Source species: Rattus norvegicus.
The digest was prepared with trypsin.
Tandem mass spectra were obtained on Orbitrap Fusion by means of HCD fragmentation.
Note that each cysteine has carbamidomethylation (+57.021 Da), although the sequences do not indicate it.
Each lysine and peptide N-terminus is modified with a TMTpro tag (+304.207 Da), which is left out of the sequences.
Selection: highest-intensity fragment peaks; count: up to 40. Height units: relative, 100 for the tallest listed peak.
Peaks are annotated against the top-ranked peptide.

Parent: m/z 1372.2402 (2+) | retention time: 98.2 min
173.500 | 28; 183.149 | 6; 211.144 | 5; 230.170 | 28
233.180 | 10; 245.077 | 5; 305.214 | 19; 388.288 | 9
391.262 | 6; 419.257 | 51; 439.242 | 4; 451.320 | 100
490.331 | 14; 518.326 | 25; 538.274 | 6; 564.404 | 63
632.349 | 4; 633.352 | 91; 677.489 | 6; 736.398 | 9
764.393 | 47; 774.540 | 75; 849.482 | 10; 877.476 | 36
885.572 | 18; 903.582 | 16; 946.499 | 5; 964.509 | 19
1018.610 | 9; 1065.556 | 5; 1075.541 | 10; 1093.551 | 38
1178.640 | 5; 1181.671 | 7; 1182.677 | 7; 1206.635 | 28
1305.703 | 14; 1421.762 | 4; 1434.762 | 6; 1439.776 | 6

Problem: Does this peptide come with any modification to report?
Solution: No modifications to list.

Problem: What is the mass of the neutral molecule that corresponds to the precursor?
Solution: 2742.466 Da; that is (m/z − 1.00728) times 2.

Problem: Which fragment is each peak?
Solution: 451.320 y(1) +K | 564.404 y(2) +L | 677.489 y(3) +I | 774.540 y(4) +P | 903.582 y(5) +E | 1018.610 y(6) +D | 1181.671 y(7) +Y | 419.257 b(1) +N | 518.326 b(2) +V | 633.352 b(3) +D | 764.393 b(4) +M | 877.476 b(5) +L | 964.509 b(6) +S | 1093.551 b(7) +E | 1206.635 b(8) +L | 1305.703 b(9) +V | 885.572 y(5)-18 | 946.499 b(6)-18 | 1075.541 b(7)-18 | 391.262 a(1) | 490.331 a(2) | 736.398 a(4) | 849.482 a(5) | 1065.556 a(7) | 1178.640 a(8) | 183.149 PI-28 internal | 211.144 PI internal | 245.077 DE internal | 305.214 cleaved tag | 1182.677 y(7) iso1

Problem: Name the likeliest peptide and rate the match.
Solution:
1. NVDMLSELVQEYDEPILK (prob. 0.99)

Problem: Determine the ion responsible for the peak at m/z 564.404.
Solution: That's y(2) at m/z 564.404, in other words the last 2 residues (LK), charge 1+.

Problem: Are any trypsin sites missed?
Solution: No missed sites.